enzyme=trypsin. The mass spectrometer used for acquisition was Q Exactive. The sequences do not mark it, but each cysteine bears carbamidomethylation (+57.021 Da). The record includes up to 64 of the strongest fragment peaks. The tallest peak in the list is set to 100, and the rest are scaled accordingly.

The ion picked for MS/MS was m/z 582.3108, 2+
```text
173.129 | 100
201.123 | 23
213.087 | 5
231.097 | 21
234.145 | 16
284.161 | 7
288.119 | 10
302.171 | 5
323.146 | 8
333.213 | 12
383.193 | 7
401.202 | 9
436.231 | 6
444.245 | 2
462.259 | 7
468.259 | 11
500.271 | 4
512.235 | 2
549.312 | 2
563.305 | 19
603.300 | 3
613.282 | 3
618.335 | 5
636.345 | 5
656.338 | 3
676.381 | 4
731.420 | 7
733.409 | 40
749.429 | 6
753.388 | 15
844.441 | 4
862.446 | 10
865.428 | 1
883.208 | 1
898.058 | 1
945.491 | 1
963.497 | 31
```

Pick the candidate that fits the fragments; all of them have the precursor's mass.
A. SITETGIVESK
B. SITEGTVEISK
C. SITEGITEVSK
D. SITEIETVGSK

C, i.e. SITEGITEVSK. The matched b and y ions number 7 for A, 7 for B, 10 for C and 6 for D.

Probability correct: 99%
Peak labels: {"234.145": "y2", "333.213": "y3", "462.259": "y4", "563.305": "y5", "676.381": "y6", "733.409": "y7", "862.446": "y8", "963.497": "y9", "201.123": "b2", "302.171": "b3", "444.245": "y4-18", "844.441": "y8-18", "945.491": "y9-18", "284.161": "b3-18", "173.129": "a2", "213.087": "internal TE-18", "231.097": "internal TE", "288.119": "internal TEG", "401.202": "internal ITEG"}